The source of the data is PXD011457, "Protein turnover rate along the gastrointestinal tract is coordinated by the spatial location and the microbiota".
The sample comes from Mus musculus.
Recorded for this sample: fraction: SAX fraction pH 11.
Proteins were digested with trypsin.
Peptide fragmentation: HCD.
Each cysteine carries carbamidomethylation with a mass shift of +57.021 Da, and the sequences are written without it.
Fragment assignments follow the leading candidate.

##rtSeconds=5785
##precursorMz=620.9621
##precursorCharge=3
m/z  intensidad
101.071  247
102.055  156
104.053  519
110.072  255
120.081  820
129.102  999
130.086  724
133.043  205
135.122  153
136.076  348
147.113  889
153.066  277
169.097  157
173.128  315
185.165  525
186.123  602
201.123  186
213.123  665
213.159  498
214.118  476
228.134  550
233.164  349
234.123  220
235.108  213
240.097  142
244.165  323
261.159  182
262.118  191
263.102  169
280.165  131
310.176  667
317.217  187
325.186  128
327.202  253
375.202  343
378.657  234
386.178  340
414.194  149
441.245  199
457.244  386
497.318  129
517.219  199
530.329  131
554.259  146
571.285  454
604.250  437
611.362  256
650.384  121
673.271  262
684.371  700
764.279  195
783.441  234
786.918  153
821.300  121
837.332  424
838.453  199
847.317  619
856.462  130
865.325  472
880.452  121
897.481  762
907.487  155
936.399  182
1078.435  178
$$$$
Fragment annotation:
imm. M: 104.053
imm. F: 120.081
y1-18: 129.102
y1-17: 130.086
imm. C(cam): 133.043
imm. Y: 136.076
y1: 147.113
TV-28 internal: 173.128
VL-28 internal: 185.165
VN-28 internal: 186.123
TV internal: 201.123
VL internal: 213.159
VN internal: 214.118
LN internal: 228.134
NF-28 internal: 234.123
NF internal: 262.118
y2: 310.176
NVL internal: 327.202
LNF internal: 375.202
b3: 386.178
NVLN internal: 441.245
y3: 457.244
b4: 517.219
y4-17: 554.259
y4: 571.285
b5: 604.250
y5: 684.371
b6: 764.279
y6: 783.441
a7: 837.332
b7-18: 847.317
b7: 865.325
y7-17: 880.452
y7: 897.481
b9: 1078.435
Sequences that fit:
1. DNRMSCTVNVLNFYK [almost certain]
Mods: only the fixed ones
Elemental formula: C79H125N23O25S2
Monoisotopic mass: 1859.8658 Da
Mass error: -0.7 ppm
Matched intensity: 72%
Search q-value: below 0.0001
From protein: Dedicator of cytokinesis protein 1 (Dock1, Q8BUR4)
Location: 1194-1208
Organism: Mus musculus
Order not fixed by the main ion series: D1-R3